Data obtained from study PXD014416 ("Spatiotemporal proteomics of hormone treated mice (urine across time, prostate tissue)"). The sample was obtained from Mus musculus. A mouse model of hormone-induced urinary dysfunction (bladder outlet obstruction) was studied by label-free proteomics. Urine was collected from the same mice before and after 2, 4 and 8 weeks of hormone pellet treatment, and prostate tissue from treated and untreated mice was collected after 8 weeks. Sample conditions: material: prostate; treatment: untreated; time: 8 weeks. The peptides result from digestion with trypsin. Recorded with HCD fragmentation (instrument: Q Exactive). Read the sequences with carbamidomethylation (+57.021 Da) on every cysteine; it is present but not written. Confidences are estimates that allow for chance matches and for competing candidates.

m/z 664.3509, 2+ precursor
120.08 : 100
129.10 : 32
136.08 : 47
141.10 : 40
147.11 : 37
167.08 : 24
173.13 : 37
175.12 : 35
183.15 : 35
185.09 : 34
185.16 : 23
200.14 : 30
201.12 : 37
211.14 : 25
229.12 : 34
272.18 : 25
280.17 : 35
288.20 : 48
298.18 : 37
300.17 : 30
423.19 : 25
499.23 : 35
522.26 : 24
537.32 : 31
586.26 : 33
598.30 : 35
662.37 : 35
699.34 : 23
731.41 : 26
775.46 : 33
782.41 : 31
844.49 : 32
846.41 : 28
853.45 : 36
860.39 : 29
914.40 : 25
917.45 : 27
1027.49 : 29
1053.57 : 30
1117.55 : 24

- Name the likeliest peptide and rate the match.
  {"LPSLAFLYM[Oxidation]EK": 0.99}

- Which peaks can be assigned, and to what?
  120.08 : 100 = immonium F
129.10 : 32 = y1-H2O
136.08 : 47 = immonium Y
141.10 : 40 = none
147.11 : 37 = y1
167.08 : 24 = none
173.13 : 37 = none
175.12 : 35 = none
183.15 : 35 = a2
185.09 : 34 = none
185.16 : 23 = none
200.14 : 30 = none
201.12 : 37 = none
211.14 : 25 = b2
229.12 : 34 = none
272.18 : 25 = none
280.17 : 35 = b3-H2O
288.20 : 48 = none
298.18 : 37 = b3
300.17 : 30 = none
423.19 : 25 = y3
499.23 : 35 = none
522.26 : 24 = y4-CH4SO
537.32 : 31 = none
586.26 : 33 = y4
598.30 : 35 = none
662.37 : 35 = none
699.34 : 23 = y5
731.41 : 26 = none
775.46 : 33 = none
782.41 : 31 = y6-CH4SO
844.49 : 32 = none
846.41 : 28 = y6
853.45 : 36 = y7-CH4SO
860.39 : 29 = none
914.40 : 25 = none
917.45 : 27 = y7
1027.49 : 29 = none
1053.57 : 30 = y9-CH4SO
1117.55 : 24 = y9
Likely also present: FVDHVFDEQVIDSLTVK (3+, m/z 664.34): 499.23 is b4 | 598.30 is b5 | 662.37 is y6 | 775.46 is y7 | 860.39 is b7